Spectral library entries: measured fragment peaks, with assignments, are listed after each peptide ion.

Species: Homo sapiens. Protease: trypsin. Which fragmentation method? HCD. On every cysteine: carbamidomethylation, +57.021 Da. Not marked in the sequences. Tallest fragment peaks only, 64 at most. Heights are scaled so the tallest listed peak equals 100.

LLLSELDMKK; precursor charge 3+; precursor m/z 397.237
125.108 1
126.056 1
129.103 26 y1-H2O
130.087 5 y1-NH3
147.114 8 y1
155.119 2
171.078 1
173.130 14 int. LS-CO
183.114 5 int. LS-H2O
189.089 9 int. SE-CO
197.131 1
199.073 3 int. SE-H2O
199.182 100 a2
201.125 14 int. LS
203.629 4 y3 2+
217.083 14 int. SE
227.177 30 b2
227.199 1
229.119 1 int. LD
237.992 5
257.199 3 y2-H2O
260.144 8 int. MK
275.210 12 y2
281.982 9
295.014 15
295.999 1
305.993 37
312.158 9 int. LSE-H2O
317.686 3 y5 2+
330.168 7 int. LSE
340.153 3 int. ELD-H2O
340.263 1 b3
353.020 1
358.163 4 int. ELD
373.202 10 y6-H2O 2+
375.172 1 int. DMK
382.208 2 y6 2+
406.251 18 y3
416.720 1 y7-H2O 2+
425.243 3
425.724 19 y7 2+
427.188 2
443.254 1 int. LLSE
445.197 9 int. SELD
473.260 4 y8-H2O 2+
482.266 27 y8 2+
500.240 4
521.279 21 y4
538.809 7 y9 2+
558.290 2
576.237 4
616.354 1 y5-H2O
634.363 28 y5
722.353 2
745.395 6 y6-H2O
763.407 31 y6
796.405 1
815.405 4
832.426 6 y7-H2O
835.421 2
842.419 1
850.440 92 y7
860.428 3
963.521 7 y8
Conf.: firm

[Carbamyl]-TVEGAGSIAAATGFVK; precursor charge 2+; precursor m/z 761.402
120.081 28 immonium F
127.051 5
129.102 35 y1-H2O
130.065 7
130.087 15 y1-NH3
136.076 16
141.241 5
145.060 16 b1
147.113 33 y1
157.097 6
167.055 8
171.149 24
173.092 5 int. AT
173.128 26 int. SI-CO
175.119 9
183.113 7 int. SI-H2O
185.165 5
187.072 7 int. EG
187.145 5
199.108 5
201.123 32 int. SI
212.102 6
226.118 100 b2-H2O
229.119 21 int. VE
234.726 8
240.098 9
240.133 6
244.130 18 b2
246.181 18 y2
263.102 6
283.139 7
286.140 43 int. VEG
299.061 27
301.059 21
306.143 7 int. TGF
318.946 5
330.170 5
357.068 6
359.029 9
361.027 9
373.171 34 b3
387.184 16
393.249 6 y3
412.181 8 b4-H2O
417.036 5
418.031 6
430.193 57 b4
450.269 25 y4
483.220 5 b5-H2O
501.230 25 b5
551.320 29 y5
558.250 9 b6
572.305 5
622.355 27 y6
655.414 7
693.387 22 y7
734.762 5
740.361 9 b8-H2O
764.431 52 y8
877.510 16 y9
1021.574 46 y11
1022.558 28
1149.600 17
1481.502 7
Conf.: firm